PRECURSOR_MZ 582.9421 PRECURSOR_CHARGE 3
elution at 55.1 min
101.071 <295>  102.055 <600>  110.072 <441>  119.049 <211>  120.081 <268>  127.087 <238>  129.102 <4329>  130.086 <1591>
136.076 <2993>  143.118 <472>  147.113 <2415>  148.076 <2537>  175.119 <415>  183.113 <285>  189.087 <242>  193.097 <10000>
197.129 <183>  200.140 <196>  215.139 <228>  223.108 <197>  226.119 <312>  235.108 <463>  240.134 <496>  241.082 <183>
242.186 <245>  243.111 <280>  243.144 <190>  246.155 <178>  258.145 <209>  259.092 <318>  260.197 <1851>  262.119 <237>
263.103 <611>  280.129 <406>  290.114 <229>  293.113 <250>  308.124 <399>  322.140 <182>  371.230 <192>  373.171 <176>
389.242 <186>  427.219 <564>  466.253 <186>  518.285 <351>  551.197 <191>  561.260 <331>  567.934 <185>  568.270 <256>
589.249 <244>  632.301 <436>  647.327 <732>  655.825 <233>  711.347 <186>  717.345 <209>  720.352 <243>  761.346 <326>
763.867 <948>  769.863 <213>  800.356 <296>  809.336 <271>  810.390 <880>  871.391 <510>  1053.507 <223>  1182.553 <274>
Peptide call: [Carbamidomethyl]-YSEKEDKYEEEIK (confidence 0.90)
Mass error: +2.8 ppm; Explained intensity: 72%; Precursor neutral mass: 1745.804 Da; Residues whose order the peaks leave open: none
Assignments: 147.11 y1 | 260.20 y2 | 389.24 y3 | 518.29 y4 | 647.33 y5 | 810.39 y6 | 1053.51 y8 | 1182.55 y9 | 655.83 y10(2+) | 720.35 y11(2+) | 763.87 y12(2+) | 308.12 b2 | 809.34 b6 | 129.10 y1-H2O | 130.09 y1-NH3 | 242.19 y2-H2O | 371.23 y3-H2O | 711.35 y11-H2O(2+) | 290.11 b2-H2O | 193.10 a1 | 280.13 a2 | 240.13 internal EK-H2O | 241.08 internal EE-H2O | 258.15 internal EK | 259.09 internal EE | 293.11 internal YE | 373.17 internal KED | 551.20 internal YEEE | 102.06 Imm-E | 136.08 Imm-Y

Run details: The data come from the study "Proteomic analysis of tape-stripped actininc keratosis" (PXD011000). The material is from Homo sapiens. Sample conditions: material: skin stratum corneum (tape strip); clinical group: actinic keratosis lesion. Cleaved with trypsin. Precursors were fragmented using HCD; instrument: Q Exactive.